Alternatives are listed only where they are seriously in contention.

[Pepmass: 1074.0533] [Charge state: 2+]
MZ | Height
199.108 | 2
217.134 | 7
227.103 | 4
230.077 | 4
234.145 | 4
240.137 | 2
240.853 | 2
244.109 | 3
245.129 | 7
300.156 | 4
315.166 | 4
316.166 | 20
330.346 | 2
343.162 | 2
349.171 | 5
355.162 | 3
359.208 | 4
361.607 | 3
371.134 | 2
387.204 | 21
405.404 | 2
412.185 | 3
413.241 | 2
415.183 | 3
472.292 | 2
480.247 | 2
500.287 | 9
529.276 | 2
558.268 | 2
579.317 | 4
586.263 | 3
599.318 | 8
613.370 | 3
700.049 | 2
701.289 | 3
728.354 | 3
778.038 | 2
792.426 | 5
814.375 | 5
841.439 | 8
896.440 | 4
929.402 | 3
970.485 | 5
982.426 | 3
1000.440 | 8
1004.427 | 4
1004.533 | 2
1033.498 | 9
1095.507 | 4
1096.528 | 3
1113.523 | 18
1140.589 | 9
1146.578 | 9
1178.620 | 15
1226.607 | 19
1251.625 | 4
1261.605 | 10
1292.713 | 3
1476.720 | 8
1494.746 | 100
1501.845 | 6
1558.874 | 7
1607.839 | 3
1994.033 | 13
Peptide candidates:
1. GVTDDTGPLLSWINVVDAFK 0.90
PTMs: none
Intensity explained: 9%
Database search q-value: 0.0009
Protein match: Cys-Gly metallodipeptidase DUG1 (DUG1, P43616)
Position in protein: 134-153
Organism: Saccharomyces cerevisiae
Precursor neutral mass: 2146.092 Da
Ion assignments:
y4	480.247
y5	579.317
y7	792.426
y10	1178.620
y13	1501.845
y14	1558.874
b3-H2O	240.137
b4-H2O	355.162

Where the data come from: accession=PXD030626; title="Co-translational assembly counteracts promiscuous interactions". The sample is from Saccharomyces cerevisiae. Conditions of this sample: material: affinity pull-down eluate. The digesting enzyme was trypsin. The instrument was Orbitrap Fusion Lumos. The peak lists were processed by MaxQuant, which moves fragments of known charge to their 1+ m/z.